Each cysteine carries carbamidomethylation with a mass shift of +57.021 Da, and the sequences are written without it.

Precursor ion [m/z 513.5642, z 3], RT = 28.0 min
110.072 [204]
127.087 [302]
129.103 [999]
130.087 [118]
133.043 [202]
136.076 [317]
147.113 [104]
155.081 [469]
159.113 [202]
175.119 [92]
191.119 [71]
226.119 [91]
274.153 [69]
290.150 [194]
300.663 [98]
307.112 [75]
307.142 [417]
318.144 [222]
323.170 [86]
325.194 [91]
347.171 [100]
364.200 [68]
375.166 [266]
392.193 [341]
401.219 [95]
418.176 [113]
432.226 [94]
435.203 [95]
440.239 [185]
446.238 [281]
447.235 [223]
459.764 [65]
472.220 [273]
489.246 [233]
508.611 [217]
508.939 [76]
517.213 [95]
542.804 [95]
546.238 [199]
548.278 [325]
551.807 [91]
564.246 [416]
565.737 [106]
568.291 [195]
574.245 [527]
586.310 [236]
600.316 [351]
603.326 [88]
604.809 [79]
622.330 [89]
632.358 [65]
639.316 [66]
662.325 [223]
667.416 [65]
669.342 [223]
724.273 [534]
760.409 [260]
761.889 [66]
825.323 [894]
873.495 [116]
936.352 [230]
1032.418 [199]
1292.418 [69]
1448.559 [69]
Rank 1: [Carbamyl]-KYGPPQTCEQCK
Est. probability: 0.99
PTMs: carbamylation on the N-terminus | Monoisotopic mass: 1537.6653 Da | Bond coverage: 8 of 11 | Source protein: Protein FAM76B (FAM76B, Q5HYJ3) | Organism: Homo sapiens | Precursor neutral mass: 1537.671 Da | Residues the ladder does not order: K1-G3, P5-Q6
Ions assigned: 129.103 (y1-H2O), 825.323 (y6), 724.273 (y5), 574.245 (y9 2+), 155.081 (int. GP), 307.142 (y2), 564.246 (y4), 392.193 (b3), 136.076 (Imm-Y), 127.087 (int. GP-CO), 472.220 (b4-NH3), 375.166 (b3-NH3), 489.246 (b4), 936.352 (y7-NH3), 318.144 (b2-NH3), 133.043 (Imm-C(cam)), 546.238 (y4-H2O), 1032.418 (y8-H2O), 568.291 (b5-H2O), 130.087 (y1-NH3), 418.176 (y3-NH3), 565.737 (y9-NH3 2+), 147.113 (y1), 517.213 (y8-NH3 2+), 435.203 (y3), 226.119 (int. PQ), 323.170 (int. PPQ), 364.200 (a3)

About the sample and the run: Sample species: Homo sapiens. Recorded for this sample: strain: U2OS; extract: His10-SUMO-2 conjugate purification (denaturing). Enzyme used for proteolysis: trypsin. The experiment used HCD for fragmentation.